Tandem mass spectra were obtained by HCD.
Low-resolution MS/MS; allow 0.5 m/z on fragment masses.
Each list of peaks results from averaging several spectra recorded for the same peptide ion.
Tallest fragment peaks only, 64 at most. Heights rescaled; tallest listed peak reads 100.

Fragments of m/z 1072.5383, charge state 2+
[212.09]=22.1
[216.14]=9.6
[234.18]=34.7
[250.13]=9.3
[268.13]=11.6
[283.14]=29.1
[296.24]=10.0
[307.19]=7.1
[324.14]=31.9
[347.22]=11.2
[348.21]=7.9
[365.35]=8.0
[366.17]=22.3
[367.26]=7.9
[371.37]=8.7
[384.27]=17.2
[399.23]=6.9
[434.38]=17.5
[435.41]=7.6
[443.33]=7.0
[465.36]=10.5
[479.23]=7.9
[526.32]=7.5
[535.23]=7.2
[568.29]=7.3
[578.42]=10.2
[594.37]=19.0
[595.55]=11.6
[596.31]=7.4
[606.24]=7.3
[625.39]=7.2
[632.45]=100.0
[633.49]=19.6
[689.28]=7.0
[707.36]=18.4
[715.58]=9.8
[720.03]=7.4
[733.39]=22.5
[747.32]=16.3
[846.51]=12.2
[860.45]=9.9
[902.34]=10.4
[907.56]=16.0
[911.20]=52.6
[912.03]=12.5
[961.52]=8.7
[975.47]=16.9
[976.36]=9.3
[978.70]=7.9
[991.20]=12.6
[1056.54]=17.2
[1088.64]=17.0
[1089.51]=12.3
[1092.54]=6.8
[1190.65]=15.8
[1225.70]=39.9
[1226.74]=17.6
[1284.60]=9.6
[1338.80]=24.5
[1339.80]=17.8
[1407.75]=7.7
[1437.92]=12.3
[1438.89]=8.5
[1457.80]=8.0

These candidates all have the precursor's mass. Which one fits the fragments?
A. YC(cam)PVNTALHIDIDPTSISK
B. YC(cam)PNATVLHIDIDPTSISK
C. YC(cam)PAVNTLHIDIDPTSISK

B, i.e. YC(cam)PNATVLHIDIDPTSISK.

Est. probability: 0.99
Annotation:
y2	234.18
y3	347.22
y4	434.38
y6	632.45
y7	747.32
y8	860.45
y9	975.47
y10	1088.64
y11	1225.70
y12	1338.80
y13	1437.92
y17^2+	911.20
y18^2+	991.20
b2	324.14
b4	535.23
b5	606.24
b6	707.36
b9	1056.54
b11	1284.60
y2-18	216.14
y9-18^2+	479.23
b2-17	307.19
b6-18	689.28
a2	296.24
y6 M+1	633.49
y9 M+1	976.36
y10 M+1	1089.51
y11 M+1	1226.74
y12 M+1	1339.80
y13 M+1	1438.89